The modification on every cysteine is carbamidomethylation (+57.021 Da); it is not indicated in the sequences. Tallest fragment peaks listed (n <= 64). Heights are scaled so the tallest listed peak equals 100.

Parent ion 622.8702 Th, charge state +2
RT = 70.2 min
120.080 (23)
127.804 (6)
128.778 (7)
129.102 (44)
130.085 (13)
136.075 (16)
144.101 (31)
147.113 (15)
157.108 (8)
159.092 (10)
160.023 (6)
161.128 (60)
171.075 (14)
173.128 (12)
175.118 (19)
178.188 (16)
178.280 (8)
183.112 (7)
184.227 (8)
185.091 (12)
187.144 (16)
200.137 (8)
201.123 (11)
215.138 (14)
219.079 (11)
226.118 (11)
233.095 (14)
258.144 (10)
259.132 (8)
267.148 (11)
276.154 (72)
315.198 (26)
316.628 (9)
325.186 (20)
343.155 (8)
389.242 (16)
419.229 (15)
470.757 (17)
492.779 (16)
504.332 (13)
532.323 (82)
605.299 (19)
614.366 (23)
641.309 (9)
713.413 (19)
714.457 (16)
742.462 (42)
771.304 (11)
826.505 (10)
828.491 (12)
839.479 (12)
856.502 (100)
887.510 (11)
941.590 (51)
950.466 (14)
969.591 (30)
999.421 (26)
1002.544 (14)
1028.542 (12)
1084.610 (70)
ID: none found
Observed mass: 1243.726 Da

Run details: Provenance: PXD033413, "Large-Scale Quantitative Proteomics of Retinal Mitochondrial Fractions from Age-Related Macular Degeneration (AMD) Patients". Sampled organism(s): Homo sapiens. Sample conditions: material: retinal pigment epithelium, organelle-enriched fraction; clinical group: early AMD (Minnesota Grading System stage 2). Protease for the digest: trypsin. The experiment used Orbitrap Fusion Lumos as its mass spectrometer.